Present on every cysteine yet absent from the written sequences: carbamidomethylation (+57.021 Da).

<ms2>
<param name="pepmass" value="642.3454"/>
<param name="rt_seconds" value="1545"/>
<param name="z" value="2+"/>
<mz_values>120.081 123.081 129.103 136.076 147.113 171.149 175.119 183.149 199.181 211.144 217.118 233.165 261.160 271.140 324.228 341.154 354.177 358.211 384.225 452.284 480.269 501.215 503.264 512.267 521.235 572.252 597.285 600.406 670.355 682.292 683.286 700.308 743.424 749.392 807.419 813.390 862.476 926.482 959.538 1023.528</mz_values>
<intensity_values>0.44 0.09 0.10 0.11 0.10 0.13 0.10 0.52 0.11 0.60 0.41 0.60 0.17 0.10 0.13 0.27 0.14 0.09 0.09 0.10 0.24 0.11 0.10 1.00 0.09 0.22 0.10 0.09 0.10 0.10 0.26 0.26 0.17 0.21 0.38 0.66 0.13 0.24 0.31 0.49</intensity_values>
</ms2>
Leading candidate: LFPLIQAM[Oxidation]HPT, secure, 99%
Mods: oxidation on M8; Elemental formula: C60H94N14O15S; Precursor mass error: +1.5 ppm; Explained intensity: 76%; Neutral mass: 1282.676 Da; Residues whose order the peaks leave open: L1-F2, P10-T11
Peaks accounted for: 512.267 = y9^2+, 813.390 = y7, 233.165 = a2, 211.144 = internal PL, 183.149 = internal PL-CO, 1023.528 = y9, 120.081 = Imm-F, 217.118 = y2, 700.308 = y6, 683.286 = y6-NH3, 480.269 = y9-CH4SO^2+, 926.482 = y8, 572.252 = y5, 749.392 = y7-CH4SO, 261.160 = b2, 354.177 = y3, 324.228 = internal PLI, 862.476 = y8-CH4SO, 501.215 = y4, 682.292 = y6-H2O, 503.264 = y9-H2O^2+, 452.284 = internal PLIQ, 670.355 = internal PLIQAM[Oxidation], 358.211 = b3

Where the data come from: The sample derives from Homo sapiens. Sample details: run type: fraction series; strain: HEK293; material: cells; fraction: 15. Fragmentation type: HCD.